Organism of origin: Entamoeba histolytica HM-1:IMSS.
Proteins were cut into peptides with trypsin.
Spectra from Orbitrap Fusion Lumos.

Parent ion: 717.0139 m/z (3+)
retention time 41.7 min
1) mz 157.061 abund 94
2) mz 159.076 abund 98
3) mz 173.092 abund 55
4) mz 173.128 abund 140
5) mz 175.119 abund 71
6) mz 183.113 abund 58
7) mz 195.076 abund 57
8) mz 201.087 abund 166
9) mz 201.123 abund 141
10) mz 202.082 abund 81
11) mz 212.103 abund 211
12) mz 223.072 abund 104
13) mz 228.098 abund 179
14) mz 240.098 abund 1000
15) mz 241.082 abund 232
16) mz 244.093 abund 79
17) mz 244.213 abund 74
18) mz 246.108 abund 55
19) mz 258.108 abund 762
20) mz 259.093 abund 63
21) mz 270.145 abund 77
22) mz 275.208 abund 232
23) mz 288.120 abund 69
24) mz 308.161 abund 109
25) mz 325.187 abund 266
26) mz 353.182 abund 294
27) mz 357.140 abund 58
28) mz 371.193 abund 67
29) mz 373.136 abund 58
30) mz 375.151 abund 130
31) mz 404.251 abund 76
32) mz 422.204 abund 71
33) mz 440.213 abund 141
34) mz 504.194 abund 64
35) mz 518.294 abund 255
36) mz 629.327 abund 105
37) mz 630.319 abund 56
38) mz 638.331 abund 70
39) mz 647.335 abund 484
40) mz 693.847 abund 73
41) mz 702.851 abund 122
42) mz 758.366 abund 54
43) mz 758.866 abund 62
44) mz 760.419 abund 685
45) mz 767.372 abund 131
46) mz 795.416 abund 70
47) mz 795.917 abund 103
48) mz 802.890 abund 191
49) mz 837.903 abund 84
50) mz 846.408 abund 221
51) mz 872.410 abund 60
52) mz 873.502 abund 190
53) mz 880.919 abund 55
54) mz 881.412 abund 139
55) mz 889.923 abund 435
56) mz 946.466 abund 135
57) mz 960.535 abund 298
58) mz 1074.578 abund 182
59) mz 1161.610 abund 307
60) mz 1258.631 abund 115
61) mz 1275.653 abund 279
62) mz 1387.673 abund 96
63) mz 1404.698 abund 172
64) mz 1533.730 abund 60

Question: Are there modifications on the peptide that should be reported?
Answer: Nope.

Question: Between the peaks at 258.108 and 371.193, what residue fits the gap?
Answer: The peaks are 113.085 apart, matching leucine or isoleucine (L/I) with residue mass 113.084.

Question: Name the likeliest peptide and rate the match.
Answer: EQISSAEENSNSIIENEKK
Match confidence: very strong

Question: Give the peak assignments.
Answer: SA internal = 159.076; AE-CO internal = 173.092; IS-CO internal = 173.128; IS-H2O internal = 183.113; AE internal = 201.087; IS internal = 201.123; NS internal = 202.082; SSA-H2O internal = 228.098; b2-H2O = 240.098; b2-NH3 = 241.082; EN internal = 244.093; SSA internal = 246.108; b2 = 258.108; EE internal = 259.093; y2 = 275.208; SAE internal = 288.120; b3-H2O = 353.182; b3 = 371.193; EEN internal = 373.136; SSAE internal = 375.151; y3 = 404.251; b4-H2O = 440.213; y4 = 518.294; y5-H2O = 629.327; y11(2+) = 638.331; y5 = 647.335; y12-H2O(2+) = 693.847; y12(2+) = 702.851; y13-H2O(2+) = 758.366; y13-NH3(2+) = 758.866; y6 = 760.419; y13(2+) = 767.372; y14(2+) = 802.890; y15(2+) = 846.408; y7 = 873.502; y16-H2O(2+) = 880.919; y16-NH3(2+) = 881.412; y16(2+) = 889.923; y17(2+) = 946.466; y8 = 960.535; y9 = 1074.578; y10 = 1161.610; y11-NH3 = 1258.631; y11 = 1275.653; y12-NH3 = 1387.673; y12 = 1404.698; y13 = 1533.730